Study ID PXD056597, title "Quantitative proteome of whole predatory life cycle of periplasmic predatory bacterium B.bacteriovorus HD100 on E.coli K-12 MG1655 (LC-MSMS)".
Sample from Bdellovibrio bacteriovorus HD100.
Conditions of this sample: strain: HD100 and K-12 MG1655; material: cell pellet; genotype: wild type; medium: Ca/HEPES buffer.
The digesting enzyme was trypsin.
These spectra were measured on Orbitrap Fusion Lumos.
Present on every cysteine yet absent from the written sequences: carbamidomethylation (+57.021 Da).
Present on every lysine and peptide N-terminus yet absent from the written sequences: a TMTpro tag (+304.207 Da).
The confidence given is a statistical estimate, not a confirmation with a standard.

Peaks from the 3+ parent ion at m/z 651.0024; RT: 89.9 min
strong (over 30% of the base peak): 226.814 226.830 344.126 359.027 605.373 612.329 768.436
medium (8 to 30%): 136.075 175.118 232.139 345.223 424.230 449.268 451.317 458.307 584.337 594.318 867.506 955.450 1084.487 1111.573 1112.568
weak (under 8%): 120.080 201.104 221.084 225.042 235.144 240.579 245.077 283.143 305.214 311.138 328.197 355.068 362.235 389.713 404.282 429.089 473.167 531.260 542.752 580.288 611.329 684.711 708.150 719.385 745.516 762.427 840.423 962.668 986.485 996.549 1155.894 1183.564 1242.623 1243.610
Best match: GSYPMDEVYFILGR
Probability: 99%
Monoisotopic mass: 1949.9882 Da; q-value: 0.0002; Protein match: Soluble lytic murein transglycosylase (Bd1285, Q6MNH0); Location: 349-362; Neutral mass: 1949.985 Da
Annotated peaks: 175.12 [y1], 232.14 [y2], 345.22 [y3], 458.31 [y4], 605.37 [y5], 768.44 [y6], 867.51 [y7], 996.55 [y8], 1111.57 [y9], 1242.62 [y10], 362.24 [b1], 449.27 [b2], 612.33 [b3], 840.42 [b5], 955.45 [b6], 1084.49 [b7], 1183.56 [b8], 328.20 [y3-17], 594.32 [b3-18], 584.34 [a3], 245.08 [internal DE], 283.14 [internal YF-28], 311.14 [internal YF], 344.13 [internal PMD], 473.17 [internal PMDE], 120.08 [F immonium], 136.08 [Y immonium], 305.21 [intact tag], 1112.57 [y9 13C]